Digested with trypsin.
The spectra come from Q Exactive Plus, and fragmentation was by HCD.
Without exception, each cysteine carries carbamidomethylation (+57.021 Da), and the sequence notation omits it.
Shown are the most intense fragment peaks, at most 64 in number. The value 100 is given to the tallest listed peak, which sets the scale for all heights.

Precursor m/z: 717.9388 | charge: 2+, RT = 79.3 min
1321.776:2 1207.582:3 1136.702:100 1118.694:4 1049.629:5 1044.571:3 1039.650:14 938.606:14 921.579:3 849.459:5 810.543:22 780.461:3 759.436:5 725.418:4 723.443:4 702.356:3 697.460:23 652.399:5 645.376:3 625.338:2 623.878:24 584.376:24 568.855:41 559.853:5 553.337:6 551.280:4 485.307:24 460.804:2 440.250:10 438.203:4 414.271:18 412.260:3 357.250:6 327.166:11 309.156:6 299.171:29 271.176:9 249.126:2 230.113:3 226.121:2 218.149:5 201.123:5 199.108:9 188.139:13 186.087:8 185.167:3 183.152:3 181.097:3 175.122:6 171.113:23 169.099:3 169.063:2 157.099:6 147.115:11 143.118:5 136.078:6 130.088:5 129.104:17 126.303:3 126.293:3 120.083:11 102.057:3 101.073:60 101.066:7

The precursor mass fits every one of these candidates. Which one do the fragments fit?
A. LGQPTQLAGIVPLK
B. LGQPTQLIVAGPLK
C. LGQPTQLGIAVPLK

(B)
Number of matched b and y ions: 12 for A, 14 for B and 12 for C.

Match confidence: 99%
Annotated peaks:
- 147.115: y1+
- 357.250: y3+
- 414.271: y4+
- 485.307: y5+
- 584.376: y6+
- 697.460: y7+
- 810.543: y8+
- 938.606: y9+
- 1039.650: y10+
- 1136.702: y11+
- 568.855: y11++
- 1321.776: y13+
- 171.113: b2+
- 299.171: b3+
- 130.088: y1-NH3+
- 921.579: y9-NH3+
- 1118.694: y11-H2O+
- 559.853: y11-H2O++
- 623.878: y12-H2O++
- 143.118: a2+
- 271.176: a3+
- 181.097: PT-H2O internal
- 186.087: GQ internal
- 199.108: PT internal
- 230.113: TQ internal
- 309.156: QPT-H2O internal
- 327.166: QPT internal
- 440.250: PTQL internal
- 553.337: PTQLI internal
- 652.399: PTQLIV internal